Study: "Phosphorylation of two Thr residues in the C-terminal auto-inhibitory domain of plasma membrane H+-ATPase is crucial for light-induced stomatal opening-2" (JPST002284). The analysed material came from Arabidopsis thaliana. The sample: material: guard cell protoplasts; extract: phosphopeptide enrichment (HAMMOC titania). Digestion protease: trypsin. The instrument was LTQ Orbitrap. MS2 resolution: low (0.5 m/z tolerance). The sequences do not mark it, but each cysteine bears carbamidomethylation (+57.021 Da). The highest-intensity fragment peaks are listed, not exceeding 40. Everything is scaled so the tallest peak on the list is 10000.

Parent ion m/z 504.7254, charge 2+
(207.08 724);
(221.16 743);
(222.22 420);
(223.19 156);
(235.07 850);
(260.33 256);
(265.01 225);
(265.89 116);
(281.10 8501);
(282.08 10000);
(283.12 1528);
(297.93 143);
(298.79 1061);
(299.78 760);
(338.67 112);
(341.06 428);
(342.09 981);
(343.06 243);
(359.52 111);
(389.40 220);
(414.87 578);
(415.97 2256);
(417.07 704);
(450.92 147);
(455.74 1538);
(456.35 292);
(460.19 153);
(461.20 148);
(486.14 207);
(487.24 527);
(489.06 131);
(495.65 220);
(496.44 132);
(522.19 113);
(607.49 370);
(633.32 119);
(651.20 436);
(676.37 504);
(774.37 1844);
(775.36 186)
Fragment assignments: 260.33 (y2+ +LK), 389.40 (y3+ +E), 607.49 (y5+ +FA), 774.37 (y6+ +S[Phospho]), 235.07 (b2+ +SF), 676.37 (y6-H3PO4+), 651.20 (b6-H3PO4+), 207.08 (a2+), 455.74 (precursor-H3PO4++), 775.36 (y6+ M+1)
Ranking:
#1 SFS[Phospho]FAELK 99%
Mods: phosphorylation on S3; Molecular formula: C44H66N9O16P; Mass error: -0.3 ppm; Bond coverage: 4 of 7; Observed mass: 1007.436 Da; Order not fixed by the main ion series: S1-F2, F4-A5, L7-K8